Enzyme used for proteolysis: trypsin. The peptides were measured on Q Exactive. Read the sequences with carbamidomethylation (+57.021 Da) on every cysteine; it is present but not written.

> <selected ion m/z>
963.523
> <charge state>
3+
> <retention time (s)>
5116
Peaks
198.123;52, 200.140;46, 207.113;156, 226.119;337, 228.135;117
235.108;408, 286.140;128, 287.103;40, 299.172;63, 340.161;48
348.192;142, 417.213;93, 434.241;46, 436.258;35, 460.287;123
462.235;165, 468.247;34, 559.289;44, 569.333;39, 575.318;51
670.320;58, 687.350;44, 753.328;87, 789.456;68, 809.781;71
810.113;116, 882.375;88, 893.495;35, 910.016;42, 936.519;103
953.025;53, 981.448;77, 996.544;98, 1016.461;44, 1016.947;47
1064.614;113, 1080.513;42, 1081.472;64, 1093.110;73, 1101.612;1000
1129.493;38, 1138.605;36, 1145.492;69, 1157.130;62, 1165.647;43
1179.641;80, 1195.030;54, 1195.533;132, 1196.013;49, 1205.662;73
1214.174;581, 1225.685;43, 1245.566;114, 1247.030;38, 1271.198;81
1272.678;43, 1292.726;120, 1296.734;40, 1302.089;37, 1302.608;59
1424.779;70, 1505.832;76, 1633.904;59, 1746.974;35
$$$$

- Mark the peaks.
  y_4 = 460.287, y_5 +D = 575.318, y_7 +TL = 789.456, y_8 +F = 936.519, y_9 +K = 1064.614, y_10 +D = 1179.641, y_11 +L = 1292.726, y_13 +NV = 1505.832, y_14 +Q = 1633.904, y_15 +L = 1746.974, y_17^2 +SA = 953.025, y_18^2 +S = 996.544, y_20^2 +PL = 1101.612, y_21^2 +Q = 1165.647, y_22^2 +P = 1214.174, y_23^2 +N = 1271.198, b_2 +YA = 235.108, b_3 +L = 348.192, b_4 +N = 462.235, b_5 +P = 559.289, b_6 +Q = 687.350, y_20-17^2 = 1093.110, y_21-17^2 = 1157.130, y_22-17^2 = 1205.662, b_6-17 = 670.320, a_2 = 207.113, a_4 = 434.241, int. PQ-28 = 198.123, int. LN-28 = 200.140, int. PQ = 226.119, int. LN = 228.135, int. ALN = 299.172, int. NPQ = 340.161, int. PQPL = 436.258, int. PLSSAL = 569.333

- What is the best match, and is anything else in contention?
  YALNPQPLSSALQNVLDKFTLDITAR (0.99)

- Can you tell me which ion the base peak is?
  The ion at m/z 1101.612 is y_20^2, corresponding to the last 20 residues (PLSSALQNVLDKFTLDITAR), charge 2+.

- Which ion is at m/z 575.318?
  The ion observed at m/z 575.318 is y_5. It represents the last 5 residues (DITAR), charge 1+.